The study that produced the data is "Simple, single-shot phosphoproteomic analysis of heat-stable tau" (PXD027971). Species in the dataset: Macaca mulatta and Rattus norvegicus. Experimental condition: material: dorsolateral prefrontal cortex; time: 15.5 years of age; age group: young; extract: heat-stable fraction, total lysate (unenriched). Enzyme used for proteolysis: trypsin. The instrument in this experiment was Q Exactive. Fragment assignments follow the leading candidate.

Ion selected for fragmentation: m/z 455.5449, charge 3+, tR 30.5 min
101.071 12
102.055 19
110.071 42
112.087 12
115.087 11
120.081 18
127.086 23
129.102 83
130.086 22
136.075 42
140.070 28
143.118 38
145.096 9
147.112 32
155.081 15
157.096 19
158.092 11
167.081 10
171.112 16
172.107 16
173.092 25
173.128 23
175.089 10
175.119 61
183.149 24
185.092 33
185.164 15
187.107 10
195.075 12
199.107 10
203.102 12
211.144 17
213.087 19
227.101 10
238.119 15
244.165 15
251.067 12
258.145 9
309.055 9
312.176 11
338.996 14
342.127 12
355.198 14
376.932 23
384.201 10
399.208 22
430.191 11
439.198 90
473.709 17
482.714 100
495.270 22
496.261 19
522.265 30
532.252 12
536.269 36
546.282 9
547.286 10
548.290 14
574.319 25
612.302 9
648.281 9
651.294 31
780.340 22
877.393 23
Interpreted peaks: 175.119 is y1 +R; 312.176 is y2 +H; 399.208 is y3 +S; 536.269 is y4 +H; 651.294 is y5 +D; 780.340 is y6 +E; 877.393 is y7 +P; 439.198 is y7(2+); 482.714 is y8(2+) +S; 532.252 is y9(2+) +V; 158.092 is y1-NH3; 430.191 is y7-H2O(2+); 473.709 is y8-H2O(2+); 213.087 is b2-H2O; 102.055 is a1; 203.102 is a2; 258.145 is int. AVS; 342.127 is int. PED; 355.198 is int. AVSP; 110.071 is immonium H; 112.087 is immonium R-NH3
Best hit: ETAVSPEDHSHR 0.99
Mass error: +0.9 ppm
Matched intensity: 41%
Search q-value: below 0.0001
Precursor neutral mass: 1363.613 Da
Order not fixed by the main ion series: E1-A3